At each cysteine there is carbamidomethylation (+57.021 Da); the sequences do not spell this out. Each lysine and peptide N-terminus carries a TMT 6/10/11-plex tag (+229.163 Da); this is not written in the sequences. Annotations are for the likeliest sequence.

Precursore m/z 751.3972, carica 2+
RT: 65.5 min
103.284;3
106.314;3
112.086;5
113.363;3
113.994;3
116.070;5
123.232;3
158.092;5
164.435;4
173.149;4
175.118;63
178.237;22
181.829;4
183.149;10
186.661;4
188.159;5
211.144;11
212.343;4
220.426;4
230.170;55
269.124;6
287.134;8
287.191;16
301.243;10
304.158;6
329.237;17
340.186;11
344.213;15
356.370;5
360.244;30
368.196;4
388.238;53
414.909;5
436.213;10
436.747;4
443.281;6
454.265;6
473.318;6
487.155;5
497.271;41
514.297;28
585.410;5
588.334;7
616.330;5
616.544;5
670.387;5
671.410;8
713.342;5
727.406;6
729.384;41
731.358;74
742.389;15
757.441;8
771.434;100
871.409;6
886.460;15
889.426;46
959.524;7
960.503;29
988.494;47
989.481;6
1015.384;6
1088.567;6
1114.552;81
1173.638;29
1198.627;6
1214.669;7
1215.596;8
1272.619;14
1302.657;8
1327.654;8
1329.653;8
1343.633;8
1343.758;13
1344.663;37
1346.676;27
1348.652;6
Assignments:
112.09	Imm-R-NH3
158.09	y1-NH3
175.12	y1
183.15	int(PL-CO)
211.14	int(PL)
230.17	intact tag
287.13	y2-NH3
287.19	b1
304.16	y2
340.19	int(PLE)
360.24	a2
388.24	b2
497.27	y4-NH3
514.30	y4
588.33	a4
616.33	b4
670.39	y6
713.34	b5-H2O
731.36	b5
742.39	precursor-H2O 2+
771.43	y7
871.41	b7-H2O
886.46	y8
889.43	b7
960.50	a8
988.49	b8
1114.55	y10
1198.63	b10
1215.60	y11
Proposed sequence: GTPMDTGVPLER
Confidence: firm
Next best: none
Molecular formula: C61[13C]4H109N16[15N]O21S
Calculated monoisotopic mass: 1500.7809 Da
Mass error: -0.7 ppm
Bond coverage: 9 of 11
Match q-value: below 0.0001
Precursor neutral mass: 1500.780 Da

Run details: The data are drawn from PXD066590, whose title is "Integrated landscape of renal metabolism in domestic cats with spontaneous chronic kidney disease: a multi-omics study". Sample species: Felis catus. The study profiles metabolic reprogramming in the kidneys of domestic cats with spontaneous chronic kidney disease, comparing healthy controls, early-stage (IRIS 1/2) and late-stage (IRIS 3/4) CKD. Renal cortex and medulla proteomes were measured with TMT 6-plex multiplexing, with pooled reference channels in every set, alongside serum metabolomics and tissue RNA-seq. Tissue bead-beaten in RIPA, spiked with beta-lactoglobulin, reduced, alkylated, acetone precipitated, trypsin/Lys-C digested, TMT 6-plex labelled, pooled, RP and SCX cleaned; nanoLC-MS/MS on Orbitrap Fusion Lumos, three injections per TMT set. Sample details: material: kidney cortex. Peptides were produced with trypsin as the protease. Recorded on Orbitrap Fusion Lumos.